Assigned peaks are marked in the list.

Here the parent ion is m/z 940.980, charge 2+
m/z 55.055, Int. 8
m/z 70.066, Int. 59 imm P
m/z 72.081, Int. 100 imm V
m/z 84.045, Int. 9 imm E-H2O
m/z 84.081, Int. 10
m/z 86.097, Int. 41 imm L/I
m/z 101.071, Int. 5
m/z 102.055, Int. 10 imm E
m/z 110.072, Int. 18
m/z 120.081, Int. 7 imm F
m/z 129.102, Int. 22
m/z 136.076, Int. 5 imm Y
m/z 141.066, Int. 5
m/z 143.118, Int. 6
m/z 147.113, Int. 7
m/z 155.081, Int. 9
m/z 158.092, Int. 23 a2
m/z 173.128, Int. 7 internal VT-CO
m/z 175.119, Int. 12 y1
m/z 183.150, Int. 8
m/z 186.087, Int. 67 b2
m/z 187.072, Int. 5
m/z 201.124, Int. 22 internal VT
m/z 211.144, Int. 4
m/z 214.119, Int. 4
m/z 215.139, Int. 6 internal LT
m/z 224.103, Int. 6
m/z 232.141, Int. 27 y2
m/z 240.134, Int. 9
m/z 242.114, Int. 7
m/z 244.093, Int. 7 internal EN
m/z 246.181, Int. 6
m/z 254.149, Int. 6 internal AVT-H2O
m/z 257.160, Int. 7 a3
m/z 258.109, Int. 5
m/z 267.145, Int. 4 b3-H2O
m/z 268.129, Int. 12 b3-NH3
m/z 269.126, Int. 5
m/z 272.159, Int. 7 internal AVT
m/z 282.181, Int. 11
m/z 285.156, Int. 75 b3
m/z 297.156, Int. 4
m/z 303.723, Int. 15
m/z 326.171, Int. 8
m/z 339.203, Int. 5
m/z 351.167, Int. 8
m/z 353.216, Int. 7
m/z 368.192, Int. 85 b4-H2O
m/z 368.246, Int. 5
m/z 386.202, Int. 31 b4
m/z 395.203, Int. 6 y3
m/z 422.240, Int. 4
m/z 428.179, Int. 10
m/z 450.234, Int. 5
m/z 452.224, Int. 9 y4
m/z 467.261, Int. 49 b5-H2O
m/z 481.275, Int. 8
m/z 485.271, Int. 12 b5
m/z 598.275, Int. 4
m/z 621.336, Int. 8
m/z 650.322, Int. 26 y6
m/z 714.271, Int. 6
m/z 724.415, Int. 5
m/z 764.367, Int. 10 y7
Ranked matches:
1. NAVTVLTAFAENPTGYGR 0.99
Share of listed intensity explained: 74% | Protein match: Bifunctional protein GlmU (glmU, A0ABN9YRC3)

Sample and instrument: The biological source of the sample is Fructobacillus tropaeoli. Experimental condition: strain: CRL 2034; material: cell-free extract; medium: MRSf; time: 24 h growth; extract: size-exclusion chromatography selenium peak fraction, trypsin digest. Digestion enzyme: trypsin. Tandem mass spectra were obtained on Q Exactive HF by means of HCD fragmentation.